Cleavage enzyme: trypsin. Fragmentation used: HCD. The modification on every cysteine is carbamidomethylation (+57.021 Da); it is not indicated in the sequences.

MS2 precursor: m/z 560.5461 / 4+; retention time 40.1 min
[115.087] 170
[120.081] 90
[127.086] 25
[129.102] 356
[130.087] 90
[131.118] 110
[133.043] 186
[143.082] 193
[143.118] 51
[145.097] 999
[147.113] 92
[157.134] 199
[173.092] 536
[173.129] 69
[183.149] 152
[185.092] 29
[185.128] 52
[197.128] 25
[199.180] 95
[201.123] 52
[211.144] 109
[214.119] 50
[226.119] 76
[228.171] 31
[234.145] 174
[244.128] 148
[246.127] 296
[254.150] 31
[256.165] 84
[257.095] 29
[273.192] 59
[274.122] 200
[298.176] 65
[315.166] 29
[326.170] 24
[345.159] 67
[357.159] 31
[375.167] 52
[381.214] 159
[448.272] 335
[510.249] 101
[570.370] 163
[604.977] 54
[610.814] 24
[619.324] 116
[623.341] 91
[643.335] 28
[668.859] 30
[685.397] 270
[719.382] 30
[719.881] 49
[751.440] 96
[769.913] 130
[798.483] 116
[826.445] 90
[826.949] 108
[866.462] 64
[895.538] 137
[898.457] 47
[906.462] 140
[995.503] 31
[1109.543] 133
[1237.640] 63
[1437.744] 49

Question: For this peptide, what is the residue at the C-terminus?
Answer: Lysine (K).

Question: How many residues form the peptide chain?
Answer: It contains 20 residues.

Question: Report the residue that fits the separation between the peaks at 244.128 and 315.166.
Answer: The match is alanine (A): gap 71.038, residue mass 71.037.

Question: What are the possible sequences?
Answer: TAAALCLTTVKNEDKLEFSK, probability 0.99

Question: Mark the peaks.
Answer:
145.097 → a2
173.092 → b2
129.102 → y1-H2O
246.127 → internal-LC-CO
274.122 → internal-LC
157.134 → internal-AL-CO
143.082 → internal-AA
133.043 → imm. C(cam)
234.145 → y2
115.087 → internal-AA-CO
381.214 → y3
244.128 → b3
906.462 → y15++
1109.543 → y9
769.913 → y13++
619.324 → y10++
826.949 → y14++ iso1
510.249 → y4
751.440 → y6
147.113 → y1
623.341 → y5
120.081 → imm. F
130.087 → y1-NH3
826.445 → y14++
256.165 → internal-AAL
226.119 → b3-H2O
173.129 → internal-TV-CO
345.159 → internal-ALC
866.462 → y7
1237.640 → y10
201.123 → internal-TV
375.167 → internal-CLT
185.128 → internal-AL
214.119 → internal-AAA
719.881 → y12++ iso1
1437.744 → y12
228.171 → internal-VK
995.503 → y8
357.159 → internal-CLT-H2O
719.382 → y12++
668.859 → y11++
315.166 → b4
610.814 → y10-NH3++